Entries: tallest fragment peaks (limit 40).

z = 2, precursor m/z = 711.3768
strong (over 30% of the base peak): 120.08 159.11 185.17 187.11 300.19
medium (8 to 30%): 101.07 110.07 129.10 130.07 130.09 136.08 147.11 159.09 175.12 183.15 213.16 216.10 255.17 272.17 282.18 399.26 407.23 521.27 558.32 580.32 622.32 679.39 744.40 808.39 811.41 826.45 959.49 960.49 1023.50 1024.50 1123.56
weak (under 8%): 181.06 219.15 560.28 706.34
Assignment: SVIVSQWTNM[Oxidation]LK, probability 99%
Mods: oxidation on M10
Theoretical neutral mass: 1420.7384 Da
Mass error: +0.4 ppm
Intensity explained: 69%
From protein: Transcription termination factor 2 (TTF2, Q9UNY4)
Organism: Homo sapiens
Order not fixed by the main ion series: S1-V2, S5-Q6, M10-L11
Annotation: {"101.07": "immonium Q", "129.10": "y1-H2O", "130.09": "y1-NH3", "147.11": "y1", "159.09": "immonium W", "159.11": "a2", "185.17": "internal-VI-CO", "187.11": "b2", "213.16": "internal-VI", "216.10": "internal-SQ", "282.18": "b3-H2O", "300.19": "b3", "399.26": "b4", "407.23": "y3", "521.27": "y4", "558.32": "y5-CH4SO", "622.32": "y5", "744.40": "y6-CH4SO", "808.39": "y6", "959.49": "y8-CH4SO", "960.49": "y8-CH4SO iso1", "1023.50": "y8", "1024.50": "y8 iso1"}

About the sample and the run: The sample is from Homo sapiens. Experimental condition: strain: COLO320. Cleaved with trypsin. The fragments were produced by HCD.